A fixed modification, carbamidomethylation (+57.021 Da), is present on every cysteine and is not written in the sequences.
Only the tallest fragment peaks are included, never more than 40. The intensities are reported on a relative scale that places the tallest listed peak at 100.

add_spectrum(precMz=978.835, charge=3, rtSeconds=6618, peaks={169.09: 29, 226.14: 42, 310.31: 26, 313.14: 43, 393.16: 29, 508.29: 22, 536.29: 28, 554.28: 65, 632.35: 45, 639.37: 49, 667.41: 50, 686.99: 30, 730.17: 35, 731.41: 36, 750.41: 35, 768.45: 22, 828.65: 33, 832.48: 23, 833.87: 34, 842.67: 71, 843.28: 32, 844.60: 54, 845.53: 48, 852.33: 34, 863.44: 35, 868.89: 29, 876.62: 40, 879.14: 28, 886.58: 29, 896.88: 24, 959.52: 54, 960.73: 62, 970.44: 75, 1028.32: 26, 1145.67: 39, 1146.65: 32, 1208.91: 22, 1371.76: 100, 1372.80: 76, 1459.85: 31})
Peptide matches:
#1 EDLPVITIDPASPQSPESVDLVNEELK (probable)
Molecular formula: C128H208N30O48
Theoretical neutral mass: 2933.4757 Da
Intensity explained: 52%
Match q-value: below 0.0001
Protein: Sodium/hydrogen exchanger 1 (SLC9A1, P19634)
Residues: 712-738
Taxon: Homo sapiens
Matched peaks: 1371.76 -> y12, 1372.80 -> y12 isotope, 970.44 -> y18 2+, 842.67 -> y15 2+, 554.28 -> b5, 844.60 -> y7, 959.52 -> y8, 667.41 -> b6, 632.35 -> y5, 1145.67 -> y10, 731.41 -> y6, 750.41 -> b7-H2O, 730.17 -> y13 2+, 1146.65 -> y10 isotope, 536.29 -> b5-H2O, 768.45 -> b7, 1208.91 -> b23 2+

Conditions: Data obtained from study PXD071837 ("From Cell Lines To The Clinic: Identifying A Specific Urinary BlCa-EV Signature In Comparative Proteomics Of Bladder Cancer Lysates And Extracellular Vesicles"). organism=Homo sapiens. Peptides were produced with trypsin as the protease. Recorded with HCD fragmentation (instrument: Orbitrap Eclipse). Low-resolution MS/MS; allow 0.5 m/z on fragment masses.